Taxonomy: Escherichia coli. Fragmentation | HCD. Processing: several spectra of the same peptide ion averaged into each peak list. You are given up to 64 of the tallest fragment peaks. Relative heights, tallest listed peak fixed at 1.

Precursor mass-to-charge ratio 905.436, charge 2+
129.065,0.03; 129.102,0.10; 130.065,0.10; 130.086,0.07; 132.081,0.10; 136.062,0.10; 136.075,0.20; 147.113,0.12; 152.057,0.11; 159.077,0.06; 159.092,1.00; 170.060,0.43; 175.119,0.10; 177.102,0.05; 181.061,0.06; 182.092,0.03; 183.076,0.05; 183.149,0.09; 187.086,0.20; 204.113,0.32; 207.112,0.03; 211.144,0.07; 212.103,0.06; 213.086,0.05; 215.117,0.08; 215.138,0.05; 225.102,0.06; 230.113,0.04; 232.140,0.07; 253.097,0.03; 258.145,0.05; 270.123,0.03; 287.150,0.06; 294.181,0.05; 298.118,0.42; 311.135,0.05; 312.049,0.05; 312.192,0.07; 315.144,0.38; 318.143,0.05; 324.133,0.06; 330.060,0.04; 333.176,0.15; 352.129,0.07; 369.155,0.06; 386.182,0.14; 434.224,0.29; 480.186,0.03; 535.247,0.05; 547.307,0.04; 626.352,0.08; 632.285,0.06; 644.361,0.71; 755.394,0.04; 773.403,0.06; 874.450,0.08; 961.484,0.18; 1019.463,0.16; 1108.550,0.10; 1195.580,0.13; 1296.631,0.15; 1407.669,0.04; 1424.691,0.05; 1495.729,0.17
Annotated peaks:
y1 +K	147.113
y3 +GE	333.176
y4 +T	434.224
y5 +L	547.307
y6 +P	644.361
y7 +E	773.403
y8 +T	874.450
y9 +S	961.484
y10 +F	1108.550
y11 +S	1195.580
y12 +T	1296.631
y13 +Q	1424.691
y14 +A	1495.729
b2 +WQ	315.144
b3 +A	386.182
y1-H2O	129.102
y1-NH3	130.086
y2-H2O	258.145
y6-H2O	626.352
y7-H2O	755.394
y13-NH3	1407.669
b2-NH3	298.118
b3-NH3	369.155
b9-H2O	1019.463
a2	287.150
int. TG	159.077
int. PL-CO	183.149
int. PL	211.144
int. QT-H2O	212.103
int. LT	215.138
int. QT	230.113
int. PLT-H2O	294.181
int. PLT	312.192
W immonium	159.092
What it could be:
- WQAQTSFSTEPLTGEK - 99%
Formula: C80H120N20O28
Calculated mass: 1808.8581 Da
Backbone bonds with an ion: 13 of 15
Order taken from the database: W1-Q2, G14-E15